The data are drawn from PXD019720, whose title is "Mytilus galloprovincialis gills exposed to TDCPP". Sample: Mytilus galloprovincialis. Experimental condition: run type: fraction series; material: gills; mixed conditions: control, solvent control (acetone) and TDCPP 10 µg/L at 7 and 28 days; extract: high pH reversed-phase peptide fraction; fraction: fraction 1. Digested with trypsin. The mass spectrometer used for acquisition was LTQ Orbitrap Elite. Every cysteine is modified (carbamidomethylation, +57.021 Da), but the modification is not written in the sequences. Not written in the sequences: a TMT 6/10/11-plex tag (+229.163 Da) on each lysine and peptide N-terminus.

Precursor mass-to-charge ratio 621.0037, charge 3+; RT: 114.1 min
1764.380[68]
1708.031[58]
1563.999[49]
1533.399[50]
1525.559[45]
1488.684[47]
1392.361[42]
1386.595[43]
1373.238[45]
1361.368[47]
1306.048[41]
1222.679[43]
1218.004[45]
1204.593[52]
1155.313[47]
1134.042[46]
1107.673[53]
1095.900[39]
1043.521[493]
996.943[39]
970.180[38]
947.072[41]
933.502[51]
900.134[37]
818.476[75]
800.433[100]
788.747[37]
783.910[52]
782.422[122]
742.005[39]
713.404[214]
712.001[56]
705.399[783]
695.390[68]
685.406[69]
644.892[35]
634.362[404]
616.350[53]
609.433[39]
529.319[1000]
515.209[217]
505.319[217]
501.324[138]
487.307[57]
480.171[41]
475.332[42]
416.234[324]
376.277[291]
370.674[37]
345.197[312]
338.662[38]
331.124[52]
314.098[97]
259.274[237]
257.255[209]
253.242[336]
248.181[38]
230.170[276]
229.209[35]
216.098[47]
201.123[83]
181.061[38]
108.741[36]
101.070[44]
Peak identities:
- y1+, 376.277
- y2+, 505.319
- y3+, 634.362
- y4+, 705.399
- y5+, 818.476
- y6+, 933.502
- b1+, 345.197
- b2+, 416.234
- b3+, 529.319
- b5+, 713.404
- b6+, 800.433
- b8+, 1043.521
- y2-H2O+, 487.307
- y3-H2O+, 616.350
- b5-H2O+, 695.390
- b6-H2O+, 782.422
- a3+, 501.324
- a5+, 685.406
- internal SQ, 216.098
- internal SQD, 331.124
- internal PSSQD, 515.209
- imm(Q), 101.070
- tag ion, 230.170
Proposed sequence: N(deam)ALPSSQDIAEEK, probability 0.99
Modified residues: deamidation on N1; Calculated monoisotopic mass: 1859.9882 Da; Error: +0.6 ppm; Backbone bonds with an ion: 11 of 12; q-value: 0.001; Measured neutral mass: 1859.989 Da; Order taken from the database: P4-S5